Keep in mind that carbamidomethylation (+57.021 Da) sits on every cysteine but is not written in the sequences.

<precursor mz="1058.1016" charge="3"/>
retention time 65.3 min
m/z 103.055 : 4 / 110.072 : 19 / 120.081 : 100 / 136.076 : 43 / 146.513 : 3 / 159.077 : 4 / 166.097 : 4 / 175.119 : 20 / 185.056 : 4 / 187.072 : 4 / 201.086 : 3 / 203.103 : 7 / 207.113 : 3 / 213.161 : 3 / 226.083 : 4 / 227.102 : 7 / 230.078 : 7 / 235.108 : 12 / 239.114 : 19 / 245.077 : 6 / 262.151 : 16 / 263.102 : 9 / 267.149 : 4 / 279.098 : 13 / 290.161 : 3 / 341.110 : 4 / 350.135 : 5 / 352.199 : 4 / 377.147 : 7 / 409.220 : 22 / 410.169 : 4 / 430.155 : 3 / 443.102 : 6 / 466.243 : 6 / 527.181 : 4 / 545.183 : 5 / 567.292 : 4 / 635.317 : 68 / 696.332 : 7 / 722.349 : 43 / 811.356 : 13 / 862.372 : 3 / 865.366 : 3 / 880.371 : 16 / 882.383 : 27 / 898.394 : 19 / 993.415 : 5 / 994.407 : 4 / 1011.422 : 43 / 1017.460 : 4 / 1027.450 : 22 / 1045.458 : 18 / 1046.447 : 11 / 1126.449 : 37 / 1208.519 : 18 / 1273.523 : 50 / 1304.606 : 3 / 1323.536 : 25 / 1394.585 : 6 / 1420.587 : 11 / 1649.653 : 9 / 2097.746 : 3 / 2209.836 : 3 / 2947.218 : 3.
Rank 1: HTINTEDSFYDAENDFFDECSPEFSR [almost certain]
Modified residues: only the fixed ones; Calculated mass: 3171.2676 Da; Backbone bonds with an ion: 21 of 25; Observed mass: 3171.283 Da
Fragment assignments:
| m/z | ion |
|---|---|
| 175.119 | y1 |
| 262.151 | y2 |
| 409.220 | y3 |
| 635.317 | y5 |
| 722.349 | y6 |
| 882.383 | y7 |
| 1011.422 | y8 |
| 1126.449 | y9 |
| 1273.523 | y10 |
| 1420.587 | y11 |
| 1649.653 | y13 |
| 239.114 | b2 |
| 352.199 | b3 |
| 466.243 | b4 |
| 567.292 | b5 |
| 696.332 | b6 |
| 811.356 | b7 |
| 898.394 | b8 |
| 1045.458 | b9 |
| 1208.519 | b10 |
| 1394.585 | b12 |
| 993.415 | y8-H2O |
| 994.407 | y8-NH3 |
| 880.371 | b8-H2O |
| 1027.450 | b9-H2O |
| 1017.460 | a9 |
| 159.077 | internal-DA-CO |
| 187.072 | internal-DA |
| 201.086 | internal-AE |
| 207.113 | internal-SF-CO |
| 227.102 | internal-PE |
| 230.078 | internal-ND |
| 235.108 | internal-SF |
| 245.077 | internal-ED |
| 263.102 | internal-DF |
| 279.098 | internal-YD |
| 350.135 | internal-DSF |
| 377.147 | internal-NDF |
| 410.169 | internal-DFF |
| 430.155 | internal-DAEN |
| 110.072 | imm(H) |
| 120.081 | imm(F) |
| 136.076 | imm(Y) |

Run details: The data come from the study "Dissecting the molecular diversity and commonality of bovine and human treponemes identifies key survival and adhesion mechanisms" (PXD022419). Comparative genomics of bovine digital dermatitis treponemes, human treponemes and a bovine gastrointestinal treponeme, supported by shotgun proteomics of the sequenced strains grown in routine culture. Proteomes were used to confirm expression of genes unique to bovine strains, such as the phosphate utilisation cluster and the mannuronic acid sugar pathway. Sample details: material: cell pellet. Proteins were proteolysed with trypsin. What were the spectra measured on? Q Exactive.